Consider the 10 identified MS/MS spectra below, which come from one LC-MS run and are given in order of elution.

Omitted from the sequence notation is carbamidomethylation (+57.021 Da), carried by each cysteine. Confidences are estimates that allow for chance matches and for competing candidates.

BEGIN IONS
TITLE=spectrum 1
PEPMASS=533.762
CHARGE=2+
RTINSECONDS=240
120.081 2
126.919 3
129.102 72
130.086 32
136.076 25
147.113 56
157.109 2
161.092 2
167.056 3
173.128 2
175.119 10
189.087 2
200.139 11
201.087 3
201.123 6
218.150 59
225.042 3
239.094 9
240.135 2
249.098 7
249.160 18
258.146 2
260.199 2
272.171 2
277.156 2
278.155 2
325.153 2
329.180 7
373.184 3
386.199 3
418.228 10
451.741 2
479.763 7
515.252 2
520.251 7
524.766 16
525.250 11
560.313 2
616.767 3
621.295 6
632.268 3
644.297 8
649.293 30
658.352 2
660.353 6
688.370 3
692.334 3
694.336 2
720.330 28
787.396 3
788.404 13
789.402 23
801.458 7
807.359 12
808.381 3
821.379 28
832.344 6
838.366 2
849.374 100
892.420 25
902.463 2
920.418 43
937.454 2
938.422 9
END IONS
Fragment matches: 120.081 imm(F); 129.102 y1-18; 130.086 y1-17; 147.113 y1; 200.139 y2-18; 201.087 internal EA; 201.123 y2-17; 218.150 y2; 325.153 b5^2; 329.180 y3-18; 373.184 b3; 418.228 y4; 520.251 b4; 525.250 precursor-17^2; 621.295 a5; 632.268 b5-17; 649.293 b5; 692.334 a6; 694.336 y6; 720.330 b6; 821.379 a7; 832.344 b7-17; 849.374 b7; 892.420 a8; 920.418 b8
Sequence: RSEFEAEAK 0.99
Theoretical neutral mass: 1065.5091 Da
Residues whose order the peaks leave open: R1-E3

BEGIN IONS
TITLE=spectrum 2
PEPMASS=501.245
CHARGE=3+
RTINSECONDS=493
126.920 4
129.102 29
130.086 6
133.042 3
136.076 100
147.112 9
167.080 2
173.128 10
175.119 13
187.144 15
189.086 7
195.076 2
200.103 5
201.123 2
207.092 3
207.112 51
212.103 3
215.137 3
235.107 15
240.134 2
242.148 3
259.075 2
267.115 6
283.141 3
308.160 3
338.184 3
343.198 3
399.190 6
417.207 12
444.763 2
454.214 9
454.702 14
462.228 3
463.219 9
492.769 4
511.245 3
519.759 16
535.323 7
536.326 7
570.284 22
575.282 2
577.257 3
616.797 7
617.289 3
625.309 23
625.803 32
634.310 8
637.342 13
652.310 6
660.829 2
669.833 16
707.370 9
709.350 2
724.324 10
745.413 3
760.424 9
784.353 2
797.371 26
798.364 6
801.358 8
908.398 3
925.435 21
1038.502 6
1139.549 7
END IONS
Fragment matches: 133.042 imm(C(cam)); 136.076 imm(Y); 175.119 y1; 187.144 internal TL-28; 200.103 internal AQ; 207.112 a2; 215.137 internal TL; 235.107 b2; 242.148 internal LQ; 338.184 y2; 343.198 internal QTL; 399.190 y6^2; 454.702 y7-17^2; 463.219 y7^2; 511.245 y8-17^2; 519.759 y8^2; 570.284 y9^2; 625.309 y10-18^2; 625.803 y10-17^2; 634.310 y10^2; 637.342 y5; 660.829 y11-18^2; 669.833 y11^2; 797.371 y6; 908.398 y7-17; 925.435 y7; 1038.502 y8; 1139.549 y9
Sequence: YAQTLQCGNKYR 0.99
Theoretical neutral mass: 1500.7143 Da
Residues whose order the peaks leave open: G8-K10

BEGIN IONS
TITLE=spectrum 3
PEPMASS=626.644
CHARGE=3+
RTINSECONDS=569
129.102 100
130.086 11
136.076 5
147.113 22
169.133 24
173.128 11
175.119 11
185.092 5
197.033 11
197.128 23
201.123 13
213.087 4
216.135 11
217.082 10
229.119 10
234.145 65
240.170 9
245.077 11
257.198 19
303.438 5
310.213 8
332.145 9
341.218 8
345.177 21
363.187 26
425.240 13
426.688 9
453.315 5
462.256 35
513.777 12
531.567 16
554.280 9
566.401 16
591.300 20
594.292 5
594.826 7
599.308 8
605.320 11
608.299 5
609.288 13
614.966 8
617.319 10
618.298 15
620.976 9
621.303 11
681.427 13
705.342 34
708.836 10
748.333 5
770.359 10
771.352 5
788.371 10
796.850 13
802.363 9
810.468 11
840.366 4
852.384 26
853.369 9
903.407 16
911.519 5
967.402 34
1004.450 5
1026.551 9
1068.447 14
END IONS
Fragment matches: 129.102 b2^2; 130.086 y1-17; 147.113 y1; 169.133 internal PV-28; 197.128 internal PV; 201.123 internal LD-28; 216.135 y2-18; 217.082 internal TD; 229.119 internal LD; 234.145 y2; 240.170 b2-17; 245.077 internal DE; 257.198 b2; 310.213 internal PVL; 341.218 b6^2; 345.177 y3-18; 363.187 y3; 425.240 internal PVLD; 426.688 y7^2; 453.315 b4; 462.256 y4; 513.777 b9^2; 554.280 internal PVLDE; 566.401 b5; 591.300 y5; 620.976 precursor-17^3; 681.427 b6; 705.342 y6; 708.836 b12^2; 802.363 y14-18^2; 810.468 b7; 852.384 y7; 903.407 y8-64; 911.519 b8; 967.402 y8; 1004.450 y9-64; 1026.551 b9; 1068.447 y9
Sequence: KKPVLDETDM(ox)NEVESK 0.99
Theoretical neutral mass: 1876.9088 Da
Residues whose order the peaks leave open: P3-V4

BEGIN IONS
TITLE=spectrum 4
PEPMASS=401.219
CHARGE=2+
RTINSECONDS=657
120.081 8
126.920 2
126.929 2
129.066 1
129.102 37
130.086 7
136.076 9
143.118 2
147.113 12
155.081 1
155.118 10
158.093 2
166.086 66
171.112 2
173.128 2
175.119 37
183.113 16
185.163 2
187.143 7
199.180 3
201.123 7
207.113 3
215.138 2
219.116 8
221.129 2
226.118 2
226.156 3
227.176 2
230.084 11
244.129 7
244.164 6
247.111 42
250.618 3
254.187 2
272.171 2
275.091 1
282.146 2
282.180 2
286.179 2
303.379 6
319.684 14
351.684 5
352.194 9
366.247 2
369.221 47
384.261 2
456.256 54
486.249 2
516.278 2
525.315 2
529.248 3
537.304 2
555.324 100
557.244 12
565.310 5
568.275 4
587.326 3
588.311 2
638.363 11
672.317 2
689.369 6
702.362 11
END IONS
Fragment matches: 158.093 y1-17; 175.119 y1; 183.113 b2-64; 219.116 a2; 247.111 b2; 272.171 y2; 282.146 internal SPP; 282.180 b3-64; 319.684 y6-64^2; 351.684 y6^2; 352.194 y3-17; 369.221 y3; 456.256 y4; 555.324 y5; 638.363 y6-64; 702.362 y6
Sequence: VM(ox)VSPPR 0.99
Theoretical neutral mass: 800.4215 Da
Residues whose order the peaks leave open: none

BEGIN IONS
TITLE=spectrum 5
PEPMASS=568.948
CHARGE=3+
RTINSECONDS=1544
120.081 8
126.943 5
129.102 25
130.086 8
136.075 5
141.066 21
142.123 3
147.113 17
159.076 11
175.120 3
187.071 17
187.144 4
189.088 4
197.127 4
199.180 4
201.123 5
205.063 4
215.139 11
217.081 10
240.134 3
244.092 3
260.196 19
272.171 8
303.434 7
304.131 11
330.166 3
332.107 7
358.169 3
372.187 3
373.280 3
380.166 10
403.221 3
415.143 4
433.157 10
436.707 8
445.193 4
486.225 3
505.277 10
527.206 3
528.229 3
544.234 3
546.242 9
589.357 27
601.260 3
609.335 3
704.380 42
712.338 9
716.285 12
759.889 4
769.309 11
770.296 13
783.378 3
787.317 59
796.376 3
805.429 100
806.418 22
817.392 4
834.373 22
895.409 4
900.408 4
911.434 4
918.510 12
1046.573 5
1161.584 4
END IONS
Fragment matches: 129.102 y1-18; 130.086 y1-17; 147.113 y1; 159.076 a2; 187.071 b2; 187.144 y3^2; 189.088 internal TD-28; 197.127 internal IT-18; 215.139 internal IT; 217.081 internal TD; 244.092 internal DGA; 260.196 y2; 330.166 internal ITD; 332.107 internal DSE; 358.169 internal DNK; 372.187 internal KDGA; 373.280 y3; 403.221 y7^2; 433.157 internal TDSE; 445.193 internal DSEI; 527.206 b5-17; 544.234 b5; 589.357 y5; 704.380 y6; 716.285 b7; 759.889 y14^2; 769.309 b8-18; 770.296 b8-17; 787.317 b8; 805.429 y7; 817.392 y15^2; 900.408 b9; 918.510 y8; 1046.573 y10; 1161.584 y11
Sequence: ADDNKDGAITDSEILK 0.99
Theoretical neutral mass: 1703.8214 Da
Residues whose order the peaks leave open: D3-K5, S12-E13

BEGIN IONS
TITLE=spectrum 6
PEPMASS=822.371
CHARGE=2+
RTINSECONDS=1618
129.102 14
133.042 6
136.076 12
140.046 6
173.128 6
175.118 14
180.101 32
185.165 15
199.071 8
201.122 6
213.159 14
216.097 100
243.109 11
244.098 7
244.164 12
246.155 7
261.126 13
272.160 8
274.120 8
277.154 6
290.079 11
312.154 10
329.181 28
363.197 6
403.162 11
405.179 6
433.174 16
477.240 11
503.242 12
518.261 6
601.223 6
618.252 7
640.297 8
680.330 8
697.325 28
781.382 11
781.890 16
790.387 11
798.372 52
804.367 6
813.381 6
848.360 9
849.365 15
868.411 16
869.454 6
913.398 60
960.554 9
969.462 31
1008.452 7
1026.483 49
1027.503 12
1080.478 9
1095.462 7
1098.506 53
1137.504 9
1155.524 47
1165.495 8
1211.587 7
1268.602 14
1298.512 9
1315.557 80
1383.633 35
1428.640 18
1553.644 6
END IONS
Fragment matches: 133.042 imm(C(cam)); 136.076 imm(Y); 175.118 y1; 199.071 b2-17; 216.097 b2; 274.120 internal IC; 290.079 internal CE; 312.154 b3-17; 329.181 b3; 363.197 y3; 403.162 internal ICE; 477.240 y4; 601.223 b5-17; 618.252 b5; 640.297 y5; 697.325 y6; 798.372 y7; 913.398 y8; 1026.483 y9; 1137.504 y10-18; 1155.524 y10; 1315.557 y11; 1428.640 y12
Sequence: TNICELDTGYNSTR 0.99
Theoretical neutral mass: 1642.7257 Da
Residues whose order the peaks leave open: T1-N2, S12-T13

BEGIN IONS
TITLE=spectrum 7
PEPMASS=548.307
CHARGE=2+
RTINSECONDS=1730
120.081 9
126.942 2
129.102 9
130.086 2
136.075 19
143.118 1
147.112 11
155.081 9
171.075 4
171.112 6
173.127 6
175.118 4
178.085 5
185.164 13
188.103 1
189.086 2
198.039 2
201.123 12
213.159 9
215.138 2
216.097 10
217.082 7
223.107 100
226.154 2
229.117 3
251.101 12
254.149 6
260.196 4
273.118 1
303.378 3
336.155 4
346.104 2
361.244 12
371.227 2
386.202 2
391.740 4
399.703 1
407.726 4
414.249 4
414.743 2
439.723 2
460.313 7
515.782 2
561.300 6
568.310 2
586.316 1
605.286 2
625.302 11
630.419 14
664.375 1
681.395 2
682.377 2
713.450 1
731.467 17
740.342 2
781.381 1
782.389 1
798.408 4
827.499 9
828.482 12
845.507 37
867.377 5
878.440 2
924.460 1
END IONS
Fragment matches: 129.102 y1-18; 130.086 y1-17; 136.075 imm(Y); 143.118 internal GI-28; 147.112 y1; 171.112 internal GI; 173.127 internal VT-28; 185.164 internal IV-28; 188.103 internal NT-28; 201.123 internal VT; 213.159 internal IV; 215.138 internal TL; 216.097 internal NT; 223.107 a2; 251.101 b2; 260.196 y2; 273.118 internal NTG; 361.244 y3; 371.227 internal TGIV; 386.202 internal NTGI; 414.249 y8-18^2; 414.743 y8-17^2; 460.313 y4; 630.419 y6; 713.450 y7-18; 731.467 y7; 827.499 y8-18; 828.482 y8-17; 845.507 y8
Sequence: SYNTGIVTLK 0.99
Theoretical neutral mass: 1094.5972 Da
Residues whose order the peaks leave open: S1-Y2, G5-I6

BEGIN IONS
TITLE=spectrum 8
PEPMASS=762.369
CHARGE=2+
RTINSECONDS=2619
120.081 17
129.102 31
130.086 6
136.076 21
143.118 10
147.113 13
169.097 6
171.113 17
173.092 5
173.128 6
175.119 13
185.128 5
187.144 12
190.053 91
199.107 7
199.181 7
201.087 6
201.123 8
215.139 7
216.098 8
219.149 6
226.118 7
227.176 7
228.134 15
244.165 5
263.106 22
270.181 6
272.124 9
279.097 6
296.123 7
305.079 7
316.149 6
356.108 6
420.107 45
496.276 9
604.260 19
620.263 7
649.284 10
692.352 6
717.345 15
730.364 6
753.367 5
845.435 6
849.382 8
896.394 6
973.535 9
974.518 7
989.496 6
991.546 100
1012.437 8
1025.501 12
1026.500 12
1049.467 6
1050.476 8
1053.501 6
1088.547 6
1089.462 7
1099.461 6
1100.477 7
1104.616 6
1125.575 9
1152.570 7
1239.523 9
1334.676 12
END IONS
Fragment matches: 120.081 imm(F); 129.102 y1-18; 130.086 y1-17; 147.113 y1; 171.113 internal PT-28; 190.053 b1; 199.107 internal PT; 305.079 b2; 356.108 b3-64; 420.107 b3; 496.276 y8^2; 604.260 internal PTFEE; 717.345 internal PTFEEI; 730.364 precursor-64^2; 753.367 precursor-18^2; 973.535 y8-18; 974.518 y8-17; 991.546 y8; 1334.676 y11
Sequence: (ac)-M(ox)DDIPTFEEIKK 0.90
Theoretical neutral mass: 1522.7225 Da
Residues whose order the peaks leave open: P5-K11

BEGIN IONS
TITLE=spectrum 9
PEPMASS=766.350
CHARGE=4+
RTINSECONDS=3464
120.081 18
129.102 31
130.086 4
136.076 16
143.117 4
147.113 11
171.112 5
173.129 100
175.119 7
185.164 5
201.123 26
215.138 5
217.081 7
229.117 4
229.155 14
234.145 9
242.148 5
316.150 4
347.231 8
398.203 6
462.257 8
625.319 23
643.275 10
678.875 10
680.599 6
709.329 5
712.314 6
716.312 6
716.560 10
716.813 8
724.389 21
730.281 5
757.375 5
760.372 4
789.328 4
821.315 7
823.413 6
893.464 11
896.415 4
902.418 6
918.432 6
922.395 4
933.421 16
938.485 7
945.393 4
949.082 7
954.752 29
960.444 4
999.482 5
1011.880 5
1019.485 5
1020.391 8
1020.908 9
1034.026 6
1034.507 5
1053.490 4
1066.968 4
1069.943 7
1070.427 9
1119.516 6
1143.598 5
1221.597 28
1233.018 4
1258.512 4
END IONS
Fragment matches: 120.081 imm(F); 129.102 y1-18; 130.086 y1-17; 136.076 imm(Y); 147.113 y1; 173.129 a2; 201.123 b2; 217.081 internal DT; 229.117 internal DL; 234.145 y2; 242.148 b5^2; 316.150 internal DLS; 347.231 y3; 398.203 internal PGKD; 462.257 y4; 625.319 y5; 716.312 y25^4; 716.560 y25^4 M+1; 716.813 y25^4 M+2; 724.389 y6; 902.418 y15^2; 922.395 y24^3; 938.485 y8; 954.752 y25^3; 1053.490 y9; 1066.968 y18^2; 1221.597 y11; 1233.018 y21^2
Sequence: SLPGKDGCDTNNCM(ox)FKPADDVVYDLSK 0.90
Theoretical neutral mass: 3061.3467 Da
Residues whose order the peaks leave open: S1-L2, G4-K5, G7-D9, T10-N12, C13-K16, P17-A18, D20-V21

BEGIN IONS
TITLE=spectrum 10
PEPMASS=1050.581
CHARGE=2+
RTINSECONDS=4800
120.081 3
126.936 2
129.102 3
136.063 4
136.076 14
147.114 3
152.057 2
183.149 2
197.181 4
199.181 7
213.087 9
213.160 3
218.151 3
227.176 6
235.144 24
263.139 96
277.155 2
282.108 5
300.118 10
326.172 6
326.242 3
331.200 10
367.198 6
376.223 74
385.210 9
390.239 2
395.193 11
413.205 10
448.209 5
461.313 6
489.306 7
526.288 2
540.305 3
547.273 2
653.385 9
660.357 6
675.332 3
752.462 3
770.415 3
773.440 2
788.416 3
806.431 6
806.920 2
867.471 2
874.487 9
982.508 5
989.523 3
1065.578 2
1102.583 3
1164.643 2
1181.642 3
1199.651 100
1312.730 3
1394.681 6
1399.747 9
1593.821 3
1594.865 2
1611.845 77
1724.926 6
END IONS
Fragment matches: 129.102 y1-18; 136.076 imm(Y); 147.114 y1; 199.181 internal IL-28; 213.087 internal PD; 213.160 internal VI; 218.151 y2; 227.176 internal IL; 235.144 a2; 263.139 b2; 282.108 internal PDS-18; 300.118 internal PDS; 326.172 internal LPD; 326.242 internal VIL; 376.223 b3; 413.205 internal LPDS; 448.209 y4; 461.313 a4; 489.306 b4; 540.305 internal PLDTL; 547.273 y5; 653.385 internal PLDTLL; 660.357 y6; 770.415 b7-18; 773.440 y7; 788.416 b7; 806.431 y15^2; 874.487 y8; 989.523 y9; 1102.583 y10; 1181.642 y11-18; 1199.651 y11; 1312.730 y12; 1399.747 y13; 1593.821 y15-18; 1611.845 y15; 1724.926 y16
Sequence: YVILPDSIPLDTLLVDDAK 0.99
Theoretical neutral mass: 2099.1402 Da
Residues whose order the peaks leave open: Y1-V2, P5-D6

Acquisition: Proteolysis: trypsin. Which fragmentation method? HCD.